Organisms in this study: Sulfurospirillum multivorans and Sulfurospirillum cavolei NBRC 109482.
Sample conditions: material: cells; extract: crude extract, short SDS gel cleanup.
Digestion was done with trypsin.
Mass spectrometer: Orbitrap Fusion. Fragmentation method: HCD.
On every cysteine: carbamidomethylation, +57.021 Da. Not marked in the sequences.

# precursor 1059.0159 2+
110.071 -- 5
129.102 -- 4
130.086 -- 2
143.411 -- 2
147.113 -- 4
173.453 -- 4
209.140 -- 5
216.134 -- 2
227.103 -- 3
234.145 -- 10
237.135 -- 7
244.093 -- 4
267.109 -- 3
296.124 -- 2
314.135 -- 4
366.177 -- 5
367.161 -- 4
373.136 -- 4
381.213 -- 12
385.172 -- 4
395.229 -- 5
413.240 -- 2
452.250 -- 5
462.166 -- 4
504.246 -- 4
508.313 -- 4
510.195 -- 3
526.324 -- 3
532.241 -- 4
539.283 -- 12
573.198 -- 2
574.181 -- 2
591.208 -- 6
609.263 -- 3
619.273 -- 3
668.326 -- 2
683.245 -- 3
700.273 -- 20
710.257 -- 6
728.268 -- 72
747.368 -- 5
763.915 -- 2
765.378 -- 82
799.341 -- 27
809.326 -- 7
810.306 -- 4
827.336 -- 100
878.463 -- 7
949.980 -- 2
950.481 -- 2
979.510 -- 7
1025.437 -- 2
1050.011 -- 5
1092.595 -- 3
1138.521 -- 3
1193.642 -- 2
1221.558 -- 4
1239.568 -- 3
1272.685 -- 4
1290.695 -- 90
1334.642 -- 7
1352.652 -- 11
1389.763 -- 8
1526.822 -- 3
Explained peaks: 147.113 y1 | 234.145 y2 | 381.213 y3 | 452.250 y4 | 539.283 y5 | 668.326 y6 | 765.378 y7 | 878.463 y8 | 979.510 y9 | 1092.595 y10 | 1193.642 y11 | 1290.695 y12 | 1389.763 y13 | 1526.822 y14 | 763.915 y14^2 | 949.980 y17^2 | 462.166 b4 | 591.208 b5 | 728.268 b6 | 827.336 b7 | 1025.437 b9 | 1138.521 b10 | 1239.568 b11 | 1352.652 b12 | 129.102 y1-H2O | 130.086 y1-NH3 | 216.134 y2-H2O | 747.368 y7-H2O | 1272.685 y12-H2O | 573.198 b5-H2O | 574.181 b5-NH3 | 710.257 b6-H2O | 809.326 b7-H2O | 810.306 b7-NH3 | 1221.558 b11-H2O | 1334.642 b12-H2O | 700.273 a6 | 799.341 a7 | 1050.011 p-H2O^2 | 209.140 internal HV-CO | 227.103 internal PE | 237.135 internal HV | 244.093 internal NE | 267.109 internal EH | 296.124 internal PES-H2O | 314.135 internal PES | 366.177 internal EHV | 373.136 internal NEE | 385.172 internal PESA | 413.240 internal PTLT | 510.195 internal NEEH | 526.324 internal PTLTI | 532.241 internal PESAF | 619.273 internal PESAFS | 110.071 immonium H | 950.481 y17^2+i
Possible peptides:
1. SMNEEHVPTLTIPESAFSK | 99%
PTMs: none; Molecular formula: C92H145N23O32S; Theoretical neutral mass: 2116.0147 Da; Share of listed intensity explained: 96%; Bonds covered: 16 of 18; Measured neutral mass: 2116.017 Da; Order not shown by the fragments: S1-M2, N3-E4